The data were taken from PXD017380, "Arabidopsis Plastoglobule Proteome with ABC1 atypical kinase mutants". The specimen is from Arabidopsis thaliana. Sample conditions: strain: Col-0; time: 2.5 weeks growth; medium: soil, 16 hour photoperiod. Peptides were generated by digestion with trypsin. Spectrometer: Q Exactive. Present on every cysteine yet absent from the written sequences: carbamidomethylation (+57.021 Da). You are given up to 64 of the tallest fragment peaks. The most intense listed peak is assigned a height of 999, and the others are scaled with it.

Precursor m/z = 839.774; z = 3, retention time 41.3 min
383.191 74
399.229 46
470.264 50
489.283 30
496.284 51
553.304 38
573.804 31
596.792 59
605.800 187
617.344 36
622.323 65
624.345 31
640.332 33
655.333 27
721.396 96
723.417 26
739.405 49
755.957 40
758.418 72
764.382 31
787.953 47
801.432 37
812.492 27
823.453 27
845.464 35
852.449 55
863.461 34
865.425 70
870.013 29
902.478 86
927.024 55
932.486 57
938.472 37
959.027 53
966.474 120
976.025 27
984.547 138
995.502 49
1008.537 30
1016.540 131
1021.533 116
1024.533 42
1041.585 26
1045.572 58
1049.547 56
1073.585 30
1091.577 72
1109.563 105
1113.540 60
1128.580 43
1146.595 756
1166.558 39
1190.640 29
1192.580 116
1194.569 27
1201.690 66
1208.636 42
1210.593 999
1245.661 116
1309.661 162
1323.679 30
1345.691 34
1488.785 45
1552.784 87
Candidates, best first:
- EVVAAPGVELGSVVPFTTM(ox)QGAVSR (0.99)
Calculated monoisotopic mass: 2516.2945 Da; Bond coverage: 14 of 24; Precursor neutral mass: 2516.300 Da; Order not shown by the fragments: E1-A4, P6-G7, G11-V13, G21-R25
Fragment annotation:
383.191 74 ?
399.229 46 b4
470.264 50 b5
489.283 30 y5
496.284 51 ?
553.304 38 int PGVELG
573.804 31 y11-64^2
596.792 59 y11-18^2
605.800 187 y11^2
617.344 36 y6
622.323 65 ?
624.345 31 b7
640.332 33 ?
655.333 27 y12^2
721.396 96 ?
723.417 26 b8
739.405 49 ?
755.957 40 ?
758.418 72 ?
764.382 31 y7
787.953 47 ?
801.432 37 ?
812.492 27 ?
823.453 27 ?
845.464 35 ?
852.449 55 b9
863.461 34 ?
865.425 70 y8
870.013 29 ?
902.478 86 y9-64
927.024 55 ?
932.486 57 ?
938.472 37 ?
959.027 53 ?
966.474 120 y9
976.025 27 ?
984.547 138 ?
995.502 49 ?
1008.537 30 ?
1016.540 131 ?
1021.533 116 ?
1024.533 42 y20^2
1041.585 26 ?
1045.572 58 ?
1049.547 56 y10-64
1073.585 30 ?
1091.577 72 b12-18
1109.563 105 ?
1113.540 60 y10
1128.580 43 ?
1146.595 756 y11-64
1166.558 39 ?
1190.640 29 b13-18
1192.580 116 y11-18
1194.569 27 ?
1201.690 66 ?
1208.636 42 ?
1210.593 999 y11
1245.661 116 y12-64
1309.661 162 y12
1323.679 30 ?
1345.691 34 ?
1488.785 45 y15-64
1552.784 87 y15